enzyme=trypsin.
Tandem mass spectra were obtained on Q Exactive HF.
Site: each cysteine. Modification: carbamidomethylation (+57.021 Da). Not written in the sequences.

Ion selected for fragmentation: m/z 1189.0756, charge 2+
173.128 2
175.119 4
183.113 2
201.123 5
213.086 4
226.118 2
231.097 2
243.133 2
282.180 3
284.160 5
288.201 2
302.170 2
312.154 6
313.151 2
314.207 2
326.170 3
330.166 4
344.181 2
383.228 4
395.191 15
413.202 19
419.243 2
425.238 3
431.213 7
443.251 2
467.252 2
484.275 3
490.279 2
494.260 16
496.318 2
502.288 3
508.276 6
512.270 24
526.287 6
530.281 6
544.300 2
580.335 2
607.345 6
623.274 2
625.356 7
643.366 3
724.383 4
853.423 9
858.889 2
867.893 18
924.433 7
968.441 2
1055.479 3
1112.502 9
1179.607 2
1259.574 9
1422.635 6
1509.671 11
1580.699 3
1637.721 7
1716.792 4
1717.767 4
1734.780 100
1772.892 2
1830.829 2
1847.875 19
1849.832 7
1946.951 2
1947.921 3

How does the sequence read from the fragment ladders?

A neutral mass of 2376.137 Da follows from the precursor at m/z 1189.0756 with charge 2+.

Here is the y series, read from the C-terminus and starting from water plus a proton (19.018):
y1 175.119: +156.101 = R
y2 288.201: +113.082 = L/I
y3 419.243: +131.042 = M
y4 490.279: +71.036 = A
y6 724.383: +234.104 = a gap consistent with A + Y, or F + S, or H + P
y7 853.423: +129.040 = E
y8 968.441: +115.018 = D
y9 1055.479: +87.038 = S
y10 1112.502: +57.023 = G
y11 1259.574: +147.072 = F
y12 1422.635: +163.061 = Y
y13 1509.671: +87.036 = S
y14 1580.699: +71.028 = A
y15 1637.721: +57.022 = G
y16 1734.780: +97.059 = P
y17 1847.875: +113.095 = L/I
Step from the last y ion to MH+: 529.27 = a gap, left open

The b series goes from the N-terminus, and its starting value is a proton (1.007):
b2 231.097: +230.090 = a gap consistent with E + T, or M + V
b3 330.166: +99.069 = V
b4 431.213: +101.047 = T
b5 530.281: +99.068 = V
b6 643.366: +113.085 = L/I

Combined: [230.090 Da]VTVLPGASYFGSDE[234.104 Da]AMLR. These steps give only the mass of each gap. I and L are not distinguished.

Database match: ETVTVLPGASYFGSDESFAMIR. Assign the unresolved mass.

The gap of 230.090 is ET, calculated 230.090.
The gap of 234.104 is SF, calculated 234.100.
The whole peptide comes to 2376.131 Da, against 2376.137 measured.

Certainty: near certain
Fragment annotation: y1 175.119, y2 288.201, y3 419.243, y4 490.279, y6 724.383, y7 853.423, y8 968.441, y9 1055.479, y10 1112.502, y11 1259.574, y12 1422.635, y13 1509.671, y14 1580.699, y15 1637.721, y16 1734.780, y16²⁺ 867.893, y17 1847.875, y17²⁺ 924.433, b2 231.097, b3 330.166, b4 431.213, b5 530.281, b6 643.366, y16-NH3 1717.767, y16-H2O²⁺ 858.889, y17-NH3 1830.829, b2-H2O 213.086, b3-H2O 312.154, b4-H2O 413.202, b5-H2O 512.270, b6-H2O 625.356, a3 302.170, a5 502.288, internal TV-CO 173.128, internal TV-H2O 183.113, internal TV 201.123, internal PGA 226.118, internal PGAS 313.151, internal TVL 314.207